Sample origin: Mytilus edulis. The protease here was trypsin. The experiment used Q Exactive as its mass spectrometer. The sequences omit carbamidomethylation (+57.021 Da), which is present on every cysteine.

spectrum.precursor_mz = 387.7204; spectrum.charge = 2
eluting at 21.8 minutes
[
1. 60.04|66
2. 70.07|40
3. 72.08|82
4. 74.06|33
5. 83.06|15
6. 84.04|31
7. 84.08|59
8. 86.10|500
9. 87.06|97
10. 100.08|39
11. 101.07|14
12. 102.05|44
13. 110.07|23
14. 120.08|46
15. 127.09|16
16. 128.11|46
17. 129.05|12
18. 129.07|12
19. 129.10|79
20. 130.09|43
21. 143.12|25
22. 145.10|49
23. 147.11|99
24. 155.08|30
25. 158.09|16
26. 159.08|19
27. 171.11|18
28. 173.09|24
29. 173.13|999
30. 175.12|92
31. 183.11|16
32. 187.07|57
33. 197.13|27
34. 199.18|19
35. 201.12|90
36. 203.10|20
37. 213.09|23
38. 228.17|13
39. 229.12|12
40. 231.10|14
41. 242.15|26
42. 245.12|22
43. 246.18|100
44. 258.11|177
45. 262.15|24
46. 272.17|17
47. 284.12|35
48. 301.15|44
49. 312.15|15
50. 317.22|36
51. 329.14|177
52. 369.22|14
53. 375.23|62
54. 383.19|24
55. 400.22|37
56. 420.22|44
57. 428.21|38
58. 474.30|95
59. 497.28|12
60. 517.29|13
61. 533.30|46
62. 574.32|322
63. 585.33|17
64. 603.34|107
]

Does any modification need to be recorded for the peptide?
No, none.

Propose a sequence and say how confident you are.
SLGEAAVK
Conf.: near certain

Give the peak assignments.
173.13  a2
86.10  immonium L/I
574.32  y6
258.11  internal GEA
329.14  internal GEAA
246.18  y2
147.11  y1
201.12  b2
72.08  immonium V
129.10  y1-H2O
60.04  a1
84.08  immonium K-NH3
187.07  internal GE
102.05  immonium E
130.09  y1-NH3
317.22  y3
84.04  immonium E-H2O
242.15  internal AAV
143.12  internal LG-CO
159.08  internal GE-CO
171.11  internal LG
183.11  b2-H2O
517.29  y5
228.17  y2-H2O

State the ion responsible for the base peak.
For m/z 173.13, the assignment is a2: the first 2 residues (SL), charge 1+, minus CO.